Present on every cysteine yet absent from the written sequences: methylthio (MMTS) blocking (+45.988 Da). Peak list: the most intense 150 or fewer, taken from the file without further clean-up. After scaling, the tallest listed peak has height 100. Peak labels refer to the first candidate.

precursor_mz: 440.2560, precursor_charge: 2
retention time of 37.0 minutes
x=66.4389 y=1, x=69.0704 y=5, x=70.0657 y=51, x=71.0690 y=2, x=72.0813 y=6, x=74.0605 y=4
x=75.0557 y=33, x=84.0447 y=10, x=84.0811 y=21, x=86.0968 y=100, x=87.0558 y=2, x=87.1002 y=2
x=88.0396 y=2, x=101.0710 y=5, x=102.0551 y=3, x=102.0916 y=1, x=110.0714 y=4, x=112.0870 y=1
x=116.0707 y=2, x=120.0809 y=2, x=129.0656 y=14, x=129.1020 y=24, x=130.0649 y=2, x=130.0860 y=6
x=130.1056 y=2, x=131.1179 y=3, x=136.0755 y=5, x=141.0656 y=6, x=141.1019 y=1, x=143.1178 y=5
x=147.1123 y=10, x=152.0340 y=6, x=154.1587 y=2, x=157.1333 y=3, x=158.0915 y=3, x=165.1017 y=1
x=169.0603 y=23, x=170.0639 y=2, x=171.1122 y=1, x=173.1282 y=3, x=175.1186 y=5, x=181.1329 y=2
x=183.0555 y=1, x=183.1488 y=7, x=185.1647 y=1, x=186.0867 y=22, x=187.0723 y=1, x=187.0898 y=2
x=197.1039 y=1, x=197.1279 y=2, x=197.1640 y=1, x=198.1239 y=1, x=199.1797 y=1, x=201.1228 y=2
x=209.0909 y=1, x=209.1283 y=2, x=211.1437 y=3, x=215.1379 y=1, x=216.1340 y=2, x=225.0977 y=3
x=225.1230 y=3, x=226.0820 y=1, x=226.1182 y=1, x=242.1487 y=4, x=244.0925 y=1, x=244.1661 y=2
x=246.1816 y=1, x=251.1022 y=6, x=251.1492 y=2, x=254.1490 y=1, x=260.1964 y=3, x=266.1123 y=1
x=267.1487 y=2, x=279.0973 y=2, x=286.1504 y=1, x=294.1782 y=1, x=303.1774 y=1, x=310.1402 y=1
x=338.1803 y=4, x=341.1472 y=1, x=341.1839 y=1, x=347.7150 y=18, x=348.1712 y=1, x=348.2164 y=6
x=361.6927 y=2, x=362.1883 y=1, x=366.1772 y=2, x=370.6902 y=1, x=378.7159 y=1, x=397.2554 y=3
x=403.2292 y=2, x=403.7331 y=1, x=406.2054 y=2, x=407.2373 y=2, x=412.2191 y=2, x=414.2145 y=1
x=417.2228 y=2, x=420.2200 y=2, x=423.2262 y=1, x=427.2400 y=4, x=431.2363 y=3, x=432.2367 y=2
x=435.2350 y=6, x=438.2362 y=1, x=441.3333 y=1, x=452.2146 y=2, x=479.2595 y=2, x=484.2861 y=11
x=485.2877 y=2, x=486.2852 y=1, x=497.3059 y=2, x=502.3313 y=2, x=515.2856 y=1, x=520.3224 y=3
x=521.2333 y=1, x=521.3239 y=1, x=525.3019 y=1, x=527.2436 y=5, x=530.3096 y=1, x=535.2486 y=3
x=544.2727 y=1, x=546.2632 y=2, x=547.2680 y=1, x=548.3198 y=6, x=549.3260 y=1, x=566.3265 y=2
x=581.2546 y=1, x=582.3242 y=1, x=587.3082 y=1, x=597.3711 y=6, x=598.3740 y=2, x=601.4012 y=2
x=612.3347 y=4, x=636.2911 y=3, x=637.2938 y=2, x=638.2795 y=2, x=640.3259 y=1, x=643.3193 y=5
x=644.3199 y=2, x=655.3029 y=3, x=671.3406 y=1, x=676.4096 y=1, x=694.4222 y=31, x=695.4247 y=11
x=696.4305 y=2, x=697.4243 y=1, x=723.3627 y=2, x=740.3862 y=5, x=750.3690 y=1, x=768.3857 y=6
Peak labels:
mz,ion
147.11,y1
260.20,y2
397.26,y3
484.29,y4
597.37,y5
694.42,y6
347.72,y6 2+
186.09,b2
129.10,y1-H2O
130.09,y1-NH3
676.41,y6-H2O
403.23,y7-NH3 2+
169.06,b2-NH3
266.11,b3-NH3
158.09,a2
173.13,internal LS-CO
183.15,internal PL-CO
197.10,internal SH-CO
198.12,internal QP-CO
201.12,internal LS
211.14,internal PL
225.10,internal SH
226.12,internal QP
251.15,internal HL
338.18,internal LSH
435.24,internal PLSH
548.32,internal PLSHL
70.07,imm P
84.04,imm Q-NH3
84.08,imm K-NH3
86.10,imm L/I
101.07,imm Q
110.07,imm H
71.07,imm P iso1
87.10,imm L/I iso1
130.11,y1-H2O iso1
170.06,b2-NH3 iso1
187.09,b2 iso1
348.22,y6 2+ iso1
403.73,y7-NH3 2+ iso1
485.29,y4 iso1
549.33,internal PLSHL iso1
598.37,y5 iso1
695.42,y6 iso1
696.43,y6 iso2
Peptide: GQPLSHLK
Confidence: 99%
Other possibilities: -
PTMs: none
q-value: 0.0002
Protein's organism: Saccharomyces cerevisiae
Neutral mass: 878.497 Da
Residues whose order the peaks leave open: G1-Q2

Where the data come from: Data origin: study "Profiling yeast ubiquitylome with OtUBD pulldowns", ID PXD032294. Sample origin: Saccharomyces cerevisiae. Sample details: material: whole cell lysate, affinity pulldown eluate; medium: YPD; time: mid-exponential phase. Enzymatic digestion was performed using trypsin. The measurements were made on Q Exactive.